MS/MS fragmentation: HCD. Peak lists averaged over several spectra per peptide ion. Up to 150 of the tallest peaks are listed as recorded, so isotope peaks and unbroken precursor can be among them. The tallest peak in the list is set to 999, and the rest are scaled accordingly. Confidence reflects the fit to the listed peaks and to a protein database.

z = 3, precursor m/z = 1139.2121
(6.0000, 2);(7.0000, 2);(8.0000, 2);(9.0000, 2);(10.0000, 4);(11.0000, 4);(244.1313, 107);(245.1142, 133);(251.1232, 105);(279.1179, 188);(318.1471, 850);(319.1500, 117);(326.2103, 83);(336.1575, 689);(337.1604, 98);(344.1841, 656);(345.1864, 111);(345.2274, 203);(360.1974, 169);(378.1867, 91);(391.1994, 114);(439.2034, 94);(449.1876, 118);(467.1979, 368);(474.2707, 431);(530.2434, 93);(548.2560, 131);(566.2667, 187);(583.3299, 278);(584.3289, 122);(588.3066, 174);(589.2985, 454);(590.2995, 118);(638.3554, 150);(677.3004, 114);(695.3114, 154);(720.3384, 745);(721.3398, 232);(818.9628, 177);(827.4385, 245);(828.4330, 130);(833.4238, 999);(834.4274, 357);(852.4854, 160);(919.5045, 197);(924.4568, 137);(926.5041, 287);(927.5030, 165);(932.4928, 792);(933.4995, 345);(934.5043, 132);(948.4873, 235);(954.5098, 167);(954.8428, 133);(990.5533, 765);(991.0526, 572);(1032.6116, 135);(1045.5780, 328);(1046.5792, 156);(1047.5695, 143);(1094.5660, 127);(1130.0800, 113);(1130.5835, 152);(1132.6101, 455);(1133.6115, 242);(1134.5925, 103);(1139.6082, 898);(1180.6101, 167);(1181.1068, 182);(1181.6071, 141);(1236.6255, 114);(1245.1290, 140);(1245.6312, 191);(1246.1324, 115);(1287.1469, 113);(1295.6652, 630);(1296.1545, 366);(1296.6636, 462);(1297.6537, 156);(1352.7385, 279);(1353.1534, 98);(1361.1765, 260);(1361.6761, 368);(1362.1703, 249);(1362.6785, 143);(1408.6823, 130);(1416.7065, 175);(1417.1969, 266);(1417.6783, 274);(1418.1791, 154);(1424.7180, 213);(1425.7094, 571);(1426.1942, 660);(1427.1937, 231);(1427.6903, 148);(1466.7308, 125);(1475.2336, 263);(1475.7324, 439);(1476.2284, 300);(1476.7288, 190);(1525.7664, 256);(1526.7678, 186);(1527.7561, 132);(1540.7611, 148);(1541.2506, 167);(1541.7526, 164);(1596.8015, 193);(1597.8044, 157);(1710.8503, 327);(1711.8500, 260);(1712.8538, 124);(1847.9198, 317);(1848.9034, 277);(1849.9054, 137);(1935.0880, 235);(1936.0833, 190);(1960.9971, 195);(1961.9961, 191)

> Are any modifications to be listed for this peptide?
No, nothing to report.

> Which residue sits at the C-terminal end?
That is arginine (R).

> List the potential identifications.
{"STFMVEMTETANILHNATEYSLVLMDEIGR": "99%"}

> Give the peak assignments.
833.4238	y7
318.1471	b3-H2O
932.4928	y8
720.3384	y6
336.1575	b3
1426.1942	y25++ 13C
1295.6652	y11
1425.7094	y25++
1296.6636	y11 13C
1132.6101	y10
589.2985	y5
1475.7324	y26++ 13C
474.2707	y4
467.1979	b4
1361.6761	y24++ 13C
834.4274	y7 13C
933.4995	y8 13C
1045.5780	y9
1710.8503	y15
1847.9198	y16
1476.2284	y26++ 13C2
1848.9034	y16 13C
1475.2336	y26++
1361.1765	y24++
1711.8500	y15 13C
1525.7664	y13
1362.1703	y24++ 13C2
1133.6115	y10 13C
721.3398	y6 13C
1424.7180	y12
345.2274	y3
1960.9971	y17
1596.8015	y14
1961.9961	y17 13C
1245.6312	y22++ 13C
1476.7288	y26++ 13C3
279.1179	FM internal
566.2667	b5
1526.7678	y13 13C
1181.1068	y21++ 13C
1180.6101	y21++
1541.2506	y27++ 13C
1541.7526	y27++ 13C2
1597.8044	y14 13C
1297.6537	y11 13C2
1046.5792	y9 13C
695.3114	b6
1130.5835	y20++ 13C
1540.7611	y27++
1047.5695	y9 13C2
1362.6785	y24++ 13C3
1181.6071	y21++ 13C2
1245.1290	y22++
1849.9054	y16 13C2
924.4568	y16++
934.5043	y8 13C2
1527.7561	y13 13C2
548.2560	b5-H2O
1094.5660	y19++
1466.7308	y26-NH3++
1712.8538	y15 13C2
449.1876	b4-H2O
590.2995	y5 13C
319.1500	b3-H2O 13C
1246.1324	y22++ 13C2
1236.6255	y22-NH3++
677.3004	b6-H2O
1130.0800	y20++
1287.1469	y23-NH3++
251.1232	FM-CO internal
337.1604	b3 13C
439.2034	a4
378.1867	FMV internal

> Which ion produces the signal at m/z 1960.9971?
Peak at m/z 1960.9971, assigned y17: the last 17 residues (LHNATEYSLVLMDEIGR), charge 1+.

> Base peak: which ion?
The ion y7 gives the peak at m/z 833.4238; it corresponds to the last 7 residues (LMDEIGR), charge 1+.

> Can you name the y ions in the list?
y3, y4, y5, y6, y7, y8, y9, y10, y11, y12, y13, y14, y15, y16, y17, y19, y20, y21, y22, y24, y25, y26 and y27.